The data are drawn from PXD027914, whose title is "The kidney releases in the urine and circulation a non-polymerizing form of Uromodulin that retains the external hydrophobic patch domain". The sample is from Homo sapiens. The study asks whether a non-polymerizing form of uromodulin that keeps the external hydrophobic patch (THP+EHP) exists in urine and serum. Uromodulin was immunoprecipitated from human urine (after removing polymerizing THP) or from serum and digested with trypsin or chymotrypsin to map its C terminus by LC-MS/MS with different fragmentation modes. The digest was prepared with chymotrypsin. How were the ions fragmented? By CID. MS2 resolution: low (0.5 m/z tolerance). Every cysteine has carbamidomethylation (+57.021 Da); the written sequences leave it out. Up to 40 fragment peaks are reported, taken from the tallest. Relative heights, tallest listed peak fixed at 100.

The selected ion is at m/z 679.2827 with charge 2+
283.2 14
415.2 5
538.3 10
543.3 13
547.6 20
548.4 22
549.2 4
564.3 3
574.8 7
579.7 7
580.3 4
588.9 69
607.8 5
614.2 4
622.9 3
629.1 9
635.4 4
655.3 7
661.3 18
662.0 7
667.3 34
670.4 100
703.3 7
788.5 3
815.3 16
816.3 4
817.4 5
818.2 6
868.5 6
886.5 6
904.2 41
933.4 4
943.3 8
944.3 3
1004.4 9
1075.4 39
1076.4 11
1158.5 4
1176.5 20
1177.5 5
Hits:
#1 ISDVQCDDAATY (0.99)
Chemical formula: C55H84N14O24S
Monoisotopic mass: 1356.5504 Da
Intensity explained: 49%
Measured neutral mass: 1356.551 Da
Matched peaks:
283.2 14 y2
415.2 5 b4
538.3 10 unknown
543.3 13 b5
547.6 20 unknown
548.4 22 unknown
549.2 4 unknown
564.3 3 unknown
574.8 7 unknown
579.7 7 unknown
580.3 4 unknown
588.9 69 unknown
607.8 5 unknown
614.2 4 unknown
622.9 3 unknown
629.1 9 unknown
635.4 4 unknown
655.3 7 y6
661.3 18 unknown
662.0 7 unknown
667.3 34 unknown
670.4 100 precursor-H2O++
703.3 7 b6
788.5 3 unknown
815.3 16 y7
816.3 4 y7 M+1
817.4 5 unknown
818.2 6 b7
868.5 6 unknown
886.5 6 unknown
904.2 41 unknown
933.4 4 b8
943.3 8 y8
944.3 3 y8 M+1
1004.4 9 b9
1075.4 39 b10
1076.4 11 b10 M+1
1158.5 4 b11-H2O
1176.5 20 b11
1177.5 5 b11 M+1